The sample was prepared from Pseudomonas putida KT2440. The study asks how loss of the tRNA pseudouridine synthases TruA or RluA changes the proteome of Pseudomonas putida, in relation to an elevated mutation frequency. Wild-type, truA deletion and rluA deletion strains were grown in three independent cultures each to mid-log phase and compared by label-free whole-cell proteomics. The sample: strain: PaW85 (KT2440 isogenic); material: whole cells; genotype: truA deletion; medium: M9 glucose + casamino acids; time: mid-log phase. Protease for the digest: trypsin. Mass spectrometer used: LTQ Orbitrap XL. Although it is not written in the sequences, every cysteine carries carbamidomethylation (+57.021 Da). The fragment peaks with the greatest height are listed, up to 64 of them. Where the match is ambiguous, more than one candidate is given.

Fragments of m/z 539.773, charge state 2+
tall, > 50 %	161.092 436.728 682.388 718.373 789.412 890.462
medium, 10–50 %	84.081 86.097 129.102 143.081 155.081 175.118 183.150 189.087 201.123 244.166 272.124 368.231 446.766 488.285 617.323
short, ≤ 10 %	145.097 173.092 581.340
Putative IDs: {"TSTATEEIAR": "high, 99%"}
PTMs: none; Share of listed intensity explained: 69%; Cleavages seen: 6 of 9; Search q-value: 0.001; From protein: Methyl-accepting chemotaxis transducer/sensory box protein (PP_0779, Q88PR9); Measured neutral mass: 1077.531 Da; Order not fixed by the main ion series: T1-S2, E7-A9
Assigned peaks:
* 718.373 = y6
* 436.728 = y8-H2O++
* 890.462 = y8
* 161.092 = a2
* 789.412 = y7
* 189.087 = b2
* 617.323 = y5
* 488.285 = y4
* 175.118 = y1
* 272.124 = b3-H2O
* 86.097 = imm L/I
* 155.081 = internal TA-H2O
* 173.092 = internal TA
* 145.097 = internal TA-CO